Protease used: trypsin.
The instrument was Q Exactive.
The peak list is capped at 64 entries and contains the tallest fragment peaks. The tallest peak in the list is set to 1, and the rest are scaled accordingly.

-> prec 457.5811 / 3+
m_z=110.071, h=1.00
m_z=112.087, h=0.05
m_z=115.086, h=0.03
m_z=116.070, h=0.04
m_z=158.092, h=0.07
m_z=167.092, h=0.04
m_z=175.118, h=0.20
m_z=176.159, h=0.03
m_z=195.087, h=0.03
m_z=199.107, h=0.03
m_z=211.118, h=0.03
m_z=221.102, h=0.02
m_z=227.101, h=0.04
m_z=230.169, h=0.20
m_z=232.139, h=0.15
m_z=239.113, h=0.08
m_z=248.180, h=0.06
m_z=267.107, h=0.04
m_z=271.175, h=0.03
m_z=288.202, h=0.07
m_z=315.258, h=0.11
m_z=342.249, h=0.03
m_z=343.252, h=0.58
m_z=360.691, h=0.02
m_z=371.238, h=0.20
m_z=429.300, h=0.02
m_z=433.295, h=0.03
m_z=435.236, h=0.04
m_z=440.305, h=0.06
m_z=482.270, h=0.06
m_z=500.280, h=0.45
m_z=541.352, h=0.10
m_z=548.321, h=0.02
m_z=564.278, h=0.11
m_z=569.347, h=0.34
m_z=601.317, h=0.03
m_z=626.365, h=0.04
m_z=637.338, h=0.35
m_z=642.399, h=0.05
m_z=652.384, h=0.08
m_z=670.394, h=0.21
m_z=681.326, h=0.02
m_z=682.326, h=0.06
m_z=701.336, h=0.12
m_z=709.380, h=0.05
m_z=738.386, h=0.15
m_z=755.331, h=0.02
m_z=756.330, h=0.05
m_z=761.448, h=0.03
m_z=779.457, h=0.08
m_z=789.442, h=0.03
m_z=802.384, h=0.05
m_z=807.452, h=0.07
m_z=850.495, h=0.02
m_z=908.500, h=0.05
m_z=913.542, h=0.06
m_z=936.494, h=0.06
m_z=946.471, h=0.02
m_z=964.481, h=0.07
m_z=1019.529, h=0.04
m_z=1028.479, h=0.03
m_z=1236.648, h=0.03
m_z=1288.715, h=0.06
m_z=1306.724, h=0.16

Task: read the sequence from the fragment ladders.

The 3+ precursor at m/z 457.5811 corresponds to a neutral mass of 1369.721 Da.

y-ion ladder, read starting at the C-terminus, from H2O plus a proton (19.018):
y1 175.118: +156.100 = R
y2 288.202: +113.084 = L/I
y3 435.236: +147.034 = M(+15.99)
y4 564.278: +129.042 = E
y5 701.336: +137.058 = H
y6 802.384: +101.048 = T
y8 1028.479: +226.095 = a gap (could be E + P, in either order)
Interval from the last y ion to the full peptide (MH+): 342.25 = L/I with the terminal +229.16

Start at 1.007 (a proton) and follow the b series from the N-terminus:
b1 343.252: +342.245 = L/I with the terminal +229.16
b2 440.305: +97.053 = P
b3 569.347: +129.042 = E
b4 670.394: +101.047 = T
b5 807.452: +137.058 = H
b6 936.494: +129.042 = E
Mass difference, last b ion to MH+ minus H2O: 416.22 = an unread stretch

Calculated mass 1369.723 Da; matched peptide (+229.16)-LPETHEM(+15.99)LR. Note that the steps do not separate L from I.

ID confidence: 99%
Fragment annotation:
m/z 175.12: y1
m/z 288.20: y2
m/z 435.24: y3
m/z 564.28: y4
m/z 701.34: y5
m/z 802.38: y6
m/z 1028.48: y8
m/z 343.25: b1
m/z 440.31: b2
m/z 569.35: b3
m/z 670.39: b4
m/z 807.45: b5
m/z 936.49: b6
m/z 158.09: y1-NH3
m/z 271.18: y2-NH3
m/z 371.24: y3-CH4SO
m/z 500.28: y4-CH4SO
m/z 637.34: y5-CH4SO
m/z 738.39: y6-CH4SO
m/z 964.48: y8-CH4SO
m/z 652.38: b4-H2O
m/z 789.44: b5-H2O
m/z 1019.53: b7-CH4SO
m/z 315.26: a1
m/z 541.35: a3
m/z 642.40: a4
m/z 779.46: a5
m/z 908.50: a6
m/z 199.11: internal-PE-CO
m/z 211.12: internal-TH-CO
m/z 221.10: internal-TH-H2O
m/z 227.10: internal-PE
m/z 239.11: internal-TH
m/z 267.11: internal-HE
m/z 110.07: imm. H
m/z 112.09: imm. R-NH3
m/z 230.17: cleaved tag